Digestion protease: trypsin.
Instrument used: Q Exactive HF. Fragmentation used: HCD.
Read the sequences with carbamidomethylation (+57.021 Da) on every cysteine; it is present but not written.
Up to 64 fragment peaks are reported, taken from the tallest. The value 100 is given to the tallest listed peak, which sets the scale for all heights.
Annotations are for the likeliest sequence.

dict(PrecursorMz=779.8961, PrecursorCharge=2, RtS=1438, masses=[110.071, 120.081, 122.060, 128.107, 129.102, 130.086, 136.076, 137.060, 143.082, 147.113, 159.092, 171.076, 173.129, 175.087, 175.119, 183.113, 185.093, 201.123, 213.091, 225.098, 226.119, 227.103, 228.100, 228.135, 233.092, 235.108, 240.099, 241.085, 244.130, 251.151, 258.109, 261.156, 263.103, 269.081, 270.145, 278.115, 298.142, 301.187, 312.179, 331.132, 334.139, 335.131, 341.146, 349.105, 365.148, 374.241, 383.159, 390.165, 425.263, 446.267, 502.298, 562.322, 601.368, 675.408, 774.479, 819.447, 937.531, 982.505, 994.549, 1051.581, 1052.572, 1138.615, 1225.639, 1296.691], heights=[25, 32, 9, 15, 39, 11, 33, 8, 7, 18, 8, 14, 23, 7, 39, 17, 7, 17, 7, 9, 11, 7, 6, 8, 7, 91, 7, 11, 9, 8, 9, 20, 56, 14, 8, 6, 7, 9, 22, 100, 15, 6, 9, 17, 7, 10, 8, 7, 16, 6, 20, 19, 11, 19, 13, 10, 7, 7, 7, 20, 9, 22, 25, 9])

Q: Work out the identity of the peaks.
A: {"H immonium": 110.071, "F immonium": 120.081, "Y immonium": 136.076, "y1": 175.119, "a2": 235.108, "int LH": 251.151, "b2": 263.103, "int GGY": 278.115, "y2": 312.179, "b3": 334.139, "int SGGY": 365.148, "y3": 425.263, "y4": 562.322, "y5": 675.408, "y6": 774.479, "y7": 937.531, "y8": 994.549, "y9": 1051.581, "y10": 1138.615, "y11": 1225.639, "y12": 1296.691}

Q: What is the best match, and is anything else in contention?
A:
* DFASSGGYVLHLHR (99%)